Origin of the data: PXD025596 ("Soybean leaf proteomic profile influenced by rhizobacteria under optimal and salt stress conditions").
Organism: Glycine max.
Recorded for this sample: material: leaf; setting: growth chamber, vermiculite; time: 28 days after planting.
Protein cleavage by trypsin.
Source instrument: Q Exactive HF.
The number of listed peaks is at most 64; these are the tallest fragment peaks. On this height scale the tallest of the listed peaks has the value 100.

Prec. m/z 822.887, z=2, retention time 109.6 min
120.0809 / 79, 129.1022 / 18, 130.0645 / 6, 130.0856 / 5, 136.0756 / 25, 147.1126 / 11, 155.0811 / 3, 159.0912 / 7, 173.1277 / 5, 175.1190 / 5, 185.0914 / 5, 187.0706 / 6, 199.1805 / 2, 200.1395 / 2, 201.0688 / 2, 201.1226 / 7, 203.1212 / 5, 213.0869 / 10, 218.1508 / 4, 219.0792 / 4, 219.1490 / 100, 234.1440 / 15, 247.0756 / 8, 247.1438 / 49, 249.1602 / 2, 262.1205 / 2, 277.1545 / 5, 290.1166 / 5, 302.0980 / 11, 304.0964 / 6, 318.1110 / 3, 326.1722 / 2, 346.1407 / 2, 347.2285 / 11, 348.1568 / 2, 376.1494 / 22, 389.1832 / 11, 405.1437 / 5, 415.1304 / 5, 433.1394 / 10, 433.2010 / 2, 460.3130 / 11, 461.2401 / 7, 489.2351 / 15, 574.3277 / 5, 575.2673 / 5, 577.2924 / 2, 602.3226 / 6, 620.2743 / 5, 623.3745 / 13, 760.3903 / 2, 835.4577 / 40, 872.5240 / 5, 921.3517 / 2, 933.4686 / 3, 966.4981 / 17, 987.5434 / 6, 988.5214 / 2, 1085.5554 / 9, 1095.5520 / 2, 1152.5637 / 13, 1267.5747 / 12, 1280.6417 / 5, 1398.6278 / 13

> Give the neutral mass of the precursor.
Result 1643.759 Da; calc: (m/z − 1.00728) × 2.

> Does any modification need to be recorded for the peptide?
None.

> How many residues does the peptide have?
The peptide is 14 residues long.

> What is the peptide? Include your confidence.
- FVMDGEMPDYLLSK - confident, 99%

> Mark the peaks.
219.15 → a2
120.08 → imm. F
247.14 → b2
835.46 → y7
136.08 → imm. Y
376.15 → PDY internal
129.10 → y1-H2O
966.50 → y8
234.14 → y2
489.24 → PDYL internal
623.37 → y5
1398.63 → y12
1152.56 → y10
1267.57 → y11
147.11 → y1
302.10 → DGE internal
460.31 → y4
347.23 → y3
433.14 → MDGE internal
213.09 → PD internal
247.08 → MD internal
201.12 → LS internal
602.32 → PDYLL internal
304.10 → MDG internal
187.07 → GE internal
130.09 → y1-NH3
277.15 → YL internal
173.13 → LS-CO internal
185.09 → PD-CO internal
219.08 → MD-CO internal
318.11 → GEM internal
1095.55 → y9
249.16 → YL-CO internal
346.14 → VMD internal